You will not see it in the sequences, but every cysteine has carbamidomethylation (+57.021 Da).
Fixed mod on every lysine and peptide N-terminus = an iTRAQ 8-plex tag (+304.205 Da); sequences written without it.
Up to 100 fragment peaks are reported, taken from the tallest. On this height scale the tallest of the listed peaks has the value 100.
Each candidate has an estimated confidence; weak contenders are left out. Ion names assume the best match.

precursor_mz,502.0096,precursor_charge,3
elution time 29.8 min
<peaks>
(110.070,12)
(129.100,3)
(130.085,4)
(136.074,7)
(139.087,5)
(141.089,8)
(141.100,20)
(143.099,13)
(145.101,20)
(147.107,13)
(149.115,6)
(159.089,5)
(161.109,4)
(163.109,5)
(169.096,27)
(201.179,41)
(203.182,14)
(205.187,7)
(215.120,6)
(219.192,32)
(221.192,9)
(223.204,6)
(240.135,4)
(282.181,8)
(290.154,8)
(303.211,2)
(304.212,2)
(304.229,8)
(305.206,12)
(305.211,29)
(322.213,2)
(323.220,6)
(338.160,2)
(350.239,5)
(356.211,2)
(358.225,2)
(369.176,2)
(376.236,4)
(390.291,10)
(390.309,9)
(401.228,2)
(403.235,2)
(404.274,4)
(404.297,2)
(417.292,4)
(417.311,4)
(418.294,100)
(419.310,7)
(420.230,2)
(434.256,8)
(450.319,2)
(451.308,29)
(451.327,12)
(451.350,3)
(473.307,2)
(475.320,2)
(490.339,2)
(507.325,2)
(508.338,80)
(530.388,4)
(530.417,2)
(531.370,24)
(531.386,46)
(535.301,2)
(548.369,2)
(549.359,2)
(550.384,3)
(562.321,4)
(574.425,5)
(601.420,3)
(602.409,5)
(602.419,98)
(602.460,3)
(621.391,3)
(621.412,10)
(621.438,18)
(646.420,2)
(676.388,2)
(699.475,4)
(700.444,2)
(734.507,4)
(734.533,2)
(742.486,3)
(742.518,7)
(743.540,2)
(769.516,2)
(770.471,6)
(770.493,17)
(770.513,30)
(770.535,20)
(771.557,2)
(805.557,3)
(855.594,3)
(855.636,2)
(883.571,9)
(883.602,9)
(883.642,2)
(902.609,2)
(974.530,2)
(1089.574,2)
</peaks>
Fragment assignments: APA internal (240.135), IAP internal (282.181), a1 (390.309), b1 (418.294), y1 (451.327), y2 (508.338), b2 (531.386), a3 (574.425), b3 (602.419), y3 (621.412), b4 (699.475), y4 (734.507), a5 (742.518), b5 (770.513), y5 (805.557), b6 (883.602), y6 (902.609)
Possible sequences: {"IIAPALIGK": "likely", "IIAPALLGK": "long shot"}
Neutral mass: 1503.007 Da

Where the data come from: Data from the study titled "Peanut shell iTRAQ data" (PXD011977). In terms of species, the sample is from Arachis hypogaea. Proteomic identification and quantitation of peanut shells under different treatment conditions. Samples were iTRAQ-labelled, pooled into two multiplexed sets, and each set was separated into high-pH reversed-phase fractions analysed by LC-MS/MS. Sample conditions: run type: fraction series; material: shell; extract: high-pH reversed-phase peptide fraction; itraq channels: mixed treatment conditions. The enzyme used for digestion was trypsin. Spectrometer: TripleTOF 5600.